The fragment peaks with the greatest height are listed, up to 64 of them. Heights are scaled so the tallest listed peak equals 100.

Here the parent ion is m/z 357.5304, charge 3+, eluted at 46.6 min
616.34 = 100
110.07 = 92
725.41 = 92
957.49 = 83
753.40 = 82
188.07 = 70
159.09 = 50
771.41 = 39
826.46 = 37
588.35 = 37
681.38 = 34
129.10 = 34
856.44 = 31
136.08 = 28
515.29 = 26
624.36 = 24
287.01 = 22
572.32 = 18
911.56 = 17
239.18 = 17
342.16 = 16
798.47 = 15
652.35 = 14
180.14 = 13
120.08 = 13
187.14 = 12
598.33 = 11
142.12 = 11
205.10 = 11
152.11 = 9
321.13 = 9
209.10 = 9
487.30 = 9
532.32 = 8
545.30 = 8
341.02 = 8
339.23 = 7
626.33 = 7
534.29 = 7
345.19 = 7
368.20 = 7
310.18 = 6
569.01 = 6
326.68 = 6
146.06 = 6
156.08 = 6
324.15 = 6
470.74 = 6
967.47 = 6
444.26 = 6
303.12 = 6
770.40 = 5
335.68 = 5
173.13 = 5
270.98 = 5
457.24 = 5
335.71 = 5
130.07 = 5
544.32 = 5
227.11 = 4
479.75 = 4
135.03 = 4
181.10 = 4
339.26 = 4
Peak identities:
m/z 205.10: y1
m/z 342.16: y2
m/z 856.44: y7
m/z 957.49: y8
m/z 324.15: y2-H2O
m/z 470.74: y8-NH3^2
m/z 187.14: a2
m/z 345.19: int TSR
m/z 444.26: int TSRV
m/z 110.07: Imm-H
m/z 159.09: Imm-W
Assignment: LTSRVTAHW
Certainty: probable, 95%
Modifications: none; Elemental formula: C48H75N15O13; Theoretical neutral mass: 1069.5669 Da; Share of listed intensity explained: 25%; Backbone bonds with an ion: 4 of 8; Protein: Leucine-rich repeat and WD repeat-containing protein 1 (LRWD1, Q9UFC0)

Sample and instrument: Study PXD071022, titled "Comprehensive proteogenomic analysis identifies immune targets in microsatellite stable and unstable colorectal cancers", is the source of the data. The sample comes from Homo sapiens. The peptides under study were measured in the absence of a protease digestion step. MS/MS acquired on Orbitrap Ascend.